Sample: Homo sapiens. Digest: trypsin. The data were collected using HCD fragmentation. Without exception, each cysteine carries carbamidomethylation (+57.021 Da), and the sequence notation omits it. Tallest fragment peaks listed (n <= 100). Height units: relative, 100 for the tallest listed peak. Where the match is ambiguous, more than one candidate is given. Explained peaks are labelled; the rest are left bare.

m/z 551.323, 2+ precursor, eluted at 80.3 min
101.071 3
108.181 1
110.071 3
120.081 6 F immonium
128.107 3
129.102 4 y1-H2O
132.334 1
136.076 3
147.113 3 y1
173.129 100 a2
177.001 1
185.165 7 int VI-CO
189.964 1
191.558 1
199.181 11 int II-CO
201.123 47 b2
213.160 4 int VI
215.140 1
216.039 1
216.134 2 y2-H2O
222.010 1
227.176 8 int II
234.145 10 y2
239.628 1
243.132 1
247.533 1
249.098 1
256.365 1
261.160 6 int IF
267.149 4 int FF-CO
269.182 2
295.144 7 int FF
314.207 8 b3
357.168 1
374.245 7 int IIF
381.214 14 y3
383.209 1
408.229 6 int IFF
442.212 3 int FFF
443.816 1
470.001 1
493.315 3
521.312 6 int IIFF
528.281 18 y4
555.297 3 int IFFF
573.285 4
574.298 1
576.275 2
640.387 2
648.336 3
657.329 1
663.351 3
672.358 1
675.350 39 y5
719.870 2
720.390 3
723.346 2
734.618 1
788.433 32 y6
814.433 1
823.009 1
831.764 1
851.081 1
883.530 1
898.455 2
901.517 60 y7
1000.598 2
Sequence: TVIIFFFSK
Posterior probability: 99%
Modified residues: none
Formula: C57H84N10O12
Monoisotopic mass: 1100.6270 Da
Intensity explained: 85%
Protein: Endoplasmic reticulum junction formation protein lunapark (LNPK, Q9C0E8)
Protein positions: 92-100
Neutral mass: 1100.631 Da
Order taken from the database: T1-V2